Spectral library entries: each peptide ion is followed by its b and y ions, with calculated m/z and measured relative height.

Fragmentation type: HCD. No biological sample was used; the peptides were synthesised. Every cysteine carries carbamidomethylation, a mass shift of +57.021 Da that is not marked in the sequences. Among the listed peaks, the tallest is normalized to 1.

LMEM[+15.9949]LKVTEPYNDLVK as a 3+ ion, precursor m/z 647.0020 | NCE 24
147.113 / 0.03 = y1
245.132 / 0.11 = b2
246.181 / 0.01 = y2
359.265 / 0.01 = y3
374.174 / 0.02 = b3
381.698 / 0.01 = b6++
424.729 / 0.51 = y7++
431.232 / 0.02 = b7++
481.756 / 0.03 = b8++
521.210 / 0.03 = b4
539.774 / 0.01 = y9++
546.277 / 0.11 = b9++
588.335 / 0.04 = y5
594.804 / 0.02 = b10++
634.294 / 0.06 = b5
653.356 / 0.03 = y11++
676.335 / 0.01 = b11++
709.898 / 0.03 = y12++
751.398 / 0.06 = y6
762.389 / 0.03 = b6
783.416 / 0.08 = y13++
790.870 / 0.02 = b13++
847.937 / 0.67 = y14++
848.451 / 1.00 = y7
861.457 / 0.06 = b7
913.457 / 0.25 = y15++
962.505 / 0.04 = b8
977.494 / 0.06 = y8
1078.542 / 0.07 = y9
1091.547 / 0.12 = b9
1177.610 / 0.02 = y10

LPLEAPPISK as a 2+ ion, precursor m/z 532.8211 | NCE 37
147.113 / 0.30 = y1
211.144 / 1.00 = b2
234.145 / 0.19 = y2
324.228 / 0.16 = b3
444.282 / 0.05 = y4
453.271 / 0.14 = b4
476.279 / 0.08 = y9++
524.308 / 0.22 = b5
541.334 / 0.42 = y5
612.372 / 0.28 = y6
621.361 / 0.10 = b6
741.414 / 0.22 = y7
854.498 / 0.42 = y8

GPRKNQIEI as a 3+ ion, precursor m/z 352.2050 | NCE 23
132.102 / 0.68 = y1
261.145 / 0.02 = y2
277.164 / 0.02 = b5++
311.183 / 0.04 = b3
341.193 / 0.39 = b6++
397.735 / 0.78 = b7++
462.257 / 1.00 = b8++
553.320 / 0.06 = b5
681.379 / 0.14 = b6

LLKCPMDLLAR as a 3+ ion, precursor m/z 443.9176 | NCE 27
175.119 / 0.13 = y1
227.175 / 0.18 = b2
236.666 / 0.03 = y4++
246.156 / 0.23 = y2
258.154 / 0.02 = b4++
306.681 / 0.17 = b5++
355.270 / 0.02 = b3
359.240 / 0.55 = y3
372.201 / 0.01 = b6++
408.226 / 0.07 = y7++
429.714 / 0.07 = b7++
472.324 / 0.49 = y4
486.256 / 0.01 = b8++
488.241 / 0.24 = y8++
515.301 / 0.18 = b4
552.289 / 0.76 = y9++
587.351 / 1.00 = y5
608.831 / 0.34 = y10++
612.354 / 0.08 = b5
718.392 / 0.09 = y6
743.394 / 0.03 = b6
815.444 / 0.74 = y7
858.421 / 0.13 = b7
971.505 / 0.03 = b8
975.475 / 0.31 = y8

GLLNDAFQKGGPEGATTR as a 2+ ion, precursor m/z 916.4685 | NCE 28
171.113 / 0.03 = b2
175.119 / 0.11 = y1
276.167 / 0.02 = y2
284.197 / 0.05 = b3
377.214 / 0.07 = y3
448.251 / 0.03 = y4
505.273 / 0.20 = y5
513.267 / 0.07 = b5
551.286 / 0.02 = y11++
551.288 / 0.02 = b11++
584.304 / 0.06 = b6
624.820 / 0.05 = y12++
660.339 / 0.29 = y13++
717.852 / 0.07 = y14++
731.368 / 0.23 = y7
731.372 / 0.23 = b7
774.874 / 0.23 = y15++
788.390 / 0.26 = y8
831.416 / 0.33 = y16++
845.411 / 1.00 = y9
859.431 / 0.07 = b8
973.506 / 0.42 = y10
987.526 / 0.08 = b9
1044.547 / 0.09 = b10
1101.565 / 0.37 = y11
1101.569 / 0.37 = b11
1248.633 / 0.25 = y12
1319.670 / 0.12 = y13
1327.664 / 0.07 = b13
1434.697 / 0.06 = y14
1548.740 / 0.03 = y15

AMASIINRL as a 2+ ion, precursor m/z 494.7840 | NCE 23
132.102 / 0.02 = y1
203.085 / 0.47 = b2
274.122 / 0.17 = b3
288.203 / 0.02 = y2
314.711 / 0.03 = y5++
358.227 / 0.01 = y6++
361.154 / 0.10 = b4
393.745 / 0.09 = y7++
402.246 / 0.16 = y3
429.237 / 0.05 = b8++
459.265 / 0.05 = y8++
474.238 / 0.06 = b5
515.330 / 0.61 = y4
587.322 / 0.01 = b6
628.414 / 0.25 = y5
715.446 / 0.55 = y6
786.483 / 1.00 = y7
917.524 / 0.01 = y8